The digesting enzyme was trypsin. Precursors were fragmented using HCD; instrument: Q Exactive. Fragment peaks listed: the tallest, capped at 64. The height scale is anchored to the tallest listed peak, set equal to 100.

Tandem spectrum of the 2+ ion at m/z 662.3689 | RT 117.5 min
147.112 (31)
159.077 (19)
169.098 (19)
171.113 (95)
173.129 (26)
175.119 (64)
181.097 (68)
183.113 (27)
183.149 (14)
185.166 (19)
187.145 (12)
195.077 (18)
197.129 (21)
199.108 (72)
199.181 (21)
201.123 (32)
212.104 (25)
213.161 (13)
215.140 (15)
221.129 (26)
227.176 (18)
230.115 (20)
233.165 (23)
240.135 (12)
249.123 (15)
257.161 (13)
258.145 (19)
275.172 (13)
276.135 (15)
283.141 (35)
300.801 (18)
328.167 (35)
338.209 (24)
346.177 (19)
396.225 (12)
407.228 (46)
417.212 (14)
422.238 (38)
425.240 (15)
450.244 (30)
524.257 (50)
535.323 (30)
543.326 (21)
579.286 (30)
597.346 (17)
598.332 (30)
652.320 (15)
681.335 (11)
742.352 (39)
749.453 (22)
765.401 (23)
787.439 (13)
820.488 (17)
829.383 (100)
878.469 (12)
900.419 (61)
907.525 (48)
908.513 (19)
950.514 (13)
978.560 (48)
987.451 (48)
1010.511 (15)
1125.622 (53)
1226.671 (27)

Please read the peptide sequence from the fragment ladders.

The precursor sits at m/z 662.3689 with charge 2+, so the neutral mass is 1322.723 Da.

We read the y series from the C-terminus, starting from water plus a proton (19.018):
y1 147.112: +128.094 = K
y2 275.172: +128.060 = Q
y3 422.238: +147.066 = F
y4 535.323: +113.085 = L/I
y6 749.453: +214.130 = a gap, perhaps L/I + T
y7 820.488: +71.035 = A
y8 907.525: +87.037 = S
y9 978.560: +71.035 = A
y10 1125.622: +147.062 = F
y11 1226.671: +101.049 = T
Gap from the last y ion to MH+: 97.06 = P

b series, reading in from the N-terminus, initial value a proton (1.007):
b2 199.108: +198.101 = a gap, perhaps P + T
b3 346.177: +147.069 = F
b4 417.212: +71.035 = A

The steps fix PTFASA[214.130 Da]LFQK, where a mass stands for residues that they leave open. L stands for leucine or isoleucine, which have the same mass.

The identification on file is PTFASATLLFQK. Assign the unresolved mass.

TL accounts for the 214.130 gap (calc. 214.132).
Its calculated mass is 1322.723 Da, and the precursor gives 1322.723.

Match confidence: confident
Assigned peaks: 147.112 [y1], 171.113 [a2], 181.097 [b2-H2O], 199.108 [b2], 212.104 [internal-ASA-H2O], 230.115 [internal-ASA], 257.161 [y2-H2O], 258.145 [y2-NH3], 275.172 [y2], 328.167 [b3-H2O], 346.177 [b3], 417.212 [b4], 422.238 [y3], 535.323 [y4], 749.453 [y6], 820.488 [y7], 907.525 [y8], 978.560 [y9], 1125.622 [y10], 1226.671 [y11]